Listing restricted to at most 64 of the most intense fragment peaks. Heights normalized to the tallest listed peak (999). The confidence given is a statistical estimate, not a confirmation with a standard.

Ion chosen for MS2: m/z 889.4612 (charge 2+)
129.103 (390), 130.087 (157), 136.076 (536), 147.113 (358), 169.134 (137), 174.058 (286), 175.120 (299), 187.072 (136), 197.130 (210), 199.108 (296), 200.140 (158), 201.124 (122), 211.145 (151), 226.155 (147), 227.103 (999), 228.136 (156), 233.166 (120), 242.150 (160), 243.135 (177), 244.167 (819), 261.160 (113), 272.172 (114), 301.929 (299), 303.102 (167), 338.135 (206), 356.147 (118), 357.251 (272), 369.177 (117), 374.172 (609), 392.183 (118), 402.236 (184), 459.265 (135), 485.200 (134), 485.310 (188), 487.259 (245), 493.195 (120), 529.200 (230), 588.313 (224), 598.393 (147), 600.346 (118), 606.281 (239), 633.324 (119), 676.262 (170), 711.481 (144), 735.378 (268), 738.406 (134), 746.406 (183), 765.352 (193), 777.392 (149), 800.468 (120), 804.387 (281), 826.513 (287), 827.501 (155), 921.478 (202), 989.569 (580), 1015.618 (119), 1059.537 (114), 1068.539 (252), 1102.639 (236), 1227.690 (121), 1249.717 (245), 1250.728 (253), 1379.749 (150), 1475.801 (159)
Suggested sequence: [Acetyl]-MEPEFLYDLLQLPK
Conf.: almost certain, 99%
Calculated monoisotopic mass: 1776.9008 Da; Matched intensity: 51%; Cleavages seen: 12 of 13; From protein: Gamma-parvin (PARVG, Q9HBI0); Location: 1-14; Protein's organism: Homo sapiens; Measured neutral mass: 1776.908 Da; Order not fixed by the main ion series: P3-E4
What each peak is:
* 129.103 = y1-H2O
* 130.087 = y1-NH3
* 136.076 = immonium Y
* 147.113 = y1
* 174.058 = b1
* 226.155 = y2-H2O
* 244.167 = y2
* 303.102 = b2
* 338.135 = EPE-H2O internal
* 356.147 = EPE internal
* 357.251 = y3
* 374.172 = PEF internal
* 392.183 = LYD internal
* 485.310 = y4
* 487.259 = PEFL internal
* 529.200 = b4
* 598.393 = y5
* 676.262 = b5
* 711.481 = y6
* 738.406 = y12++
* 765.352 = PEFLYD internal
* 826.513 = y7
* 989.569 = y8
* 1102.639 = y9
* 1249.717 = y10
* 1250.728 = y10 iso1
* 1475.801 = y12

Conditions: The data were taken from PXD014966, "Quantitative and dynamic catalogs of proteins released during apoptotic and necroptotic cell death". The sample was sourced from Homo sapiens. Recorded for this sample: time: 7 h; method: label-free. Proteins were digested with trypsin. The fragments were produced by HCD.